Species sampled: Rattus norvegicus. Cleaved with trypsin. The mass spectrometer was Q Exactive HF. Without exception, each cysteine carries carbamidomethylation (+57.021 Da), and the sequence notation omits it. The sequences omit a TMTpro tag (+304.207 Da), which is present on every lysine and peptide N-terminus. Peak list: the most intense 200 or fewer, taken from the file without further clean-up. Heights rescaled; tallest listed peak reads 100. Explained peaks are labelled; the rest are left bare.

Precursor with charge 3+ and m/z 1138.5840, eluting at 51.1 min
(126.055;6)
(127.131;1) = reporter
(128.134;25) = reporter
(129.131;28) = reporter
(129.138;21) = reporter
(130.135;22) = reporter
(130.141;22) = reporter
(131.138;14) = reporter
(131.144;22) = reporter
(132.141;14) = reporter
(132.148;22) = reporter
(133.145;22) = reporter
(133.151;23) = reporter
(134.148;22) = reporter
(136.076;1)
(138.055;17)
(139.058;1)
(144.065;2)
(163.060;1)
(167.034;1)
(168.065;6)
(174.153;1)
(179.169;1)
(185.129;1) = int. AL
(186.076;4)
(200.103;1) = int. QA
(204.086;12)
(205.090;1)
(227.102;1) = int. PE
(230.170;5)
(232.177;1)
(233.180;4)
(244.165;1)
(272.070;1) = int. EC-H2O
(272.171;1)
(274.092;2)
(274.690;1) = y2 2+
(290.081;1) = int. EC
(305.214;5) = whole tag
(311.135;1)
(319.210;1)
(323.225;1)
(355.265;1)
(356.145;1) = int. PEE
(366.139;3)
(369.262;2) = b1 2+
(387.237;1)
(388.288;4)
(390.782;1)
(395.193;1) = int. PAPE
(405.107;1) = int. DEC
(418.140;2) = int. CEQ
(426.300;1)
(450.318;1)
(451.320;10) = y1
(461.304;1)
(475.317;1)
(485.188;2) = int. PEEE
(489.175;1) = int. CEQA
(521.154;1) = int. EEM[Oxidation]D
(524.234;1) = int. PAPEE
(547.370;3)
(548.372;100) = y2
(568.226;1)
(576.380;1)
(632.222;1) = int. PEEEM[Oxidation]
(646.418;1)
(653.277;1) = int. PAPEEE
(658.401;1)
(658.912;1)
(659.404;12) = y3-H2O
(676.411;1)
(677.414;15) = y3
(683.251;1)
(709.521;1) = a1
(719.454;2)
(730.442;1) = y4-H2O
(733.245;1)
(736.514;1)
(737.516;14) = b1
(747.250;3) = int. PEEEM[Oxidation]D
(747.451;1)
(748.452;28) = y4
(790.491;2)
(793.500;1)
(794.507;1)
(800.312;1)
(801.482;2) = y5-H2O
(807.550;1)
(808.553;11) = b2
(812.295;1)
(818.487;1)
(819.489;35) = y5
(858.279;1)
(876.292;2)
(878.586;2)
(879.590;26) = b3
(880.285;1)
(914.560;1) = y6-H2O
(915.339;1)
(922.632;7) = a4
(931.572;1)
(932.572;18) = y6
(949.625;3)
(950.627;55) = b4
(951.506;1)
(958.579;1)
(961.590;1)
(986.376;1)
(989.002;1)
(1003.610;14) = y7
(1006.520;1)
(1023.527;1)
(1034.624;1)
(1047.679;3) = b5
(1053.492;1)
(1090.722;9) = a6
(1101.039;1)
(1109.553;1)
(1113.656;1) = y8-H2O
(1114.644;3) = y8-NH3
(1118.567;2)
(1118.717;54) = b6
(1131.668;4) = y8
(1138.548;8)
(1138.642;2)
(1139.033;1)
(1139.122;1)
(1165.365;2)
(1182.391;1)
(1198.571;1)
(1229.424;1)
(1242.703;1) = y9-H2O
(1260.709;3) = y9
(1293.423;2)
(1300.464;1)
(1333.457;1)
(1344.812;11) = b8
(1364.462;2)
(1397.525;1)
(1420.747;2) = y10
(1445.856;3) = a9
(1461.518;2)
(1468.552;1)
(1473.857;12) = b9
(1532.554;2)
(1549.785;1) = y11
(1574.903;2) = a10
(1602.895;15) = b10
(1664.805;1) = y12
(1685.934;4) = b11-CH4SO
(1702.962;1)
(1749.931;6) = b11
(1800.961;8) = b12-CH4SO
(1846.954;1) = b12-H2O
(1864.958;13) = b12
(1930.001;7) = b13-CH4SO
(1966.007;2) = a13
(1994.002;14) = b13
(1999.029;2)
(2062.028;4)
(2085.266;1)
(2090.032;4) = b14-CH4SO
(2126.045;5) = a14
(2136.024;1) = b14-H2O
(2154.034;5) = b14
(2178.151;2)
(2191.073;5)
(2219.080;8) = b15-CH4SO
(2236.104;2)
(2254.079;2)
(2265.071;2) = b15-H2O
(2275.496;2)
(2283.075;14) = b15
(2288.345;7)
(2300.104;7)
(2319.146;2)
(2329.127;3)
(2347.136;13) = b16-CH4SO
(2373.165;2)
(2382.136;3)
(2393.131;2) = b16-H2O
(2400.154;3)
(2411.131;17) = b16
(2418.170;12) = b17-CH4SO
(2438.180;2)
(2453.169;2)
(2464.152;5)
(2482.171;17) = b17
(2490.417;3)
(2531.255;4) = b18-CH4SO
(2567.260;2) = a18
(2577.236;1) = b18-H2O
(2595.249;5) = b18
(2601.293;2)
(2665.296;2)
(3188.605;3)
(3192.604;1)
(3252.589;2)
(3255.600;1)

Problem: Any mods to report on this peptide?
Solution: Yes, namely oxidation on M11.

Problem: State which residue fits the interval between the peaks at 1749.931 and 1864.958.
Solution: The separation is 115.027, consistent with aspartate (D) at residue mass 115.027.

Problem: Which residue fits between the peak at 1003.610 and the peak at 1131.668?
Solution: Peak-to-peak difference 128.058; matches glutamine (Q), residue mass 128.059.

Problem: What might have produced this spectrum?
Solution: KAAAPAPEEEM[Oxidation]DECEQALAAEPK [0.99]

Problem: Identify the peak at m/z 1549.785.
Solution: The signal at m/z 1549.785 is annotated y11: the last 11 residues (ECEQALAAEPK), charge 1+.